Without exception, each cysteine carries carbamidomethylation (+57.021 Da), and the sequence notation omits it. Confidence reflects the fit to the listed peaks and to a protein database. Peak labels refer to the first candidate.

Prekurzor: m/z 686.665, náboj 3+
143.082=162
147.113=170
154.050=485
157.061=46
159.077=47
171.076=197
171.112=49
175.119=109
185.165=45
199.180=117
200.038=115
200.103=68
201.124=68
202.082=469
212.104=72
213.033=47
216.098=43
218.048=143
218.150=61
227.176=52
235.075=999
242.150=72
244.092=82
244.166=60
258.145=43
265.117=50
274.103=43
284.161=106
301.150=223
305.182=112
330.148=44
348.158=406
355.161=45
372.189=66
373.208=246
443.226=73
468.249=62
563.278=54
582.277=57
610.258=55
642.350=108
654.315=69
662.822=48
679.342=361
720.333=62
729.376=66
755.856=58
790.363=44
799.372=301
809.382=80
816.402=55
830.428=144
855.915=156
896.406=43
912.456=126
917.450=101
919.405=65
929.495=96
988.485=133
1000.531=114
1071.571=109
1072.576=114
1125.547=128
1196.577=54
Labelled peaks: 147.113 [y1] | 218.150 [y2] | 305.182 [y3] | 468.249 [y4] | 679.342 [y6] | 816.402 [y7] | 917.450 [y8] | 988.485 [y9] | 1125.547 [y10] | 563.278 [y10²⁺] | 1196.577 [y11] | 662.822 [y12²⁺] | 720.333 [y13²⁺] | 755.856 [y14²⁺] | 799.372 [y15²⁺] | 855.915 [y16²⁺] | 912.456 [y17²⁺] | 235.075 [b2] | 348.158 [b3] | 201.124 [y2-NH3] | 654.315 [y12-NH3²⁺] | 790.363 [y15-H2O²⁺] | 171.076 [b2-CH4SO] | 284.161 [b3-CH4SO] | 330.148 [b3-H2O] | 443.226 [b4-H2O] | 159.077 [SA internal] | 199.180 [LI-CO internal] | 200.103 [QA internal] | 212.104 [PN internal] | 216.098 [DQ-CO internal] | 227.176 [LI internal] | 244.092 [DQ internal] | 274.103 [SAD internal]
Rank 1: SM(ox)LISADQAHATHPNYSAK
Certainty: high, 99%
PTMs: oxidation on M2
Molecular formula: C87H136N26O30S
Intensity explained: 56%
Cleavages seen: 16 of 18
Organism: Caenorhabditis elegans
Observed mass: 2056.973 Da

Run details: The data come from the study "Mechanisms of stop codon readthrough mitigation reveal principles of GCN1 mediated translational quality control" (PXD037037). The study covers Caenorhabditis elegans and Homo sapiens. The protease here was trypsin. Fragmentation was carried out by HCD, with Q Exactive HF as the instrument.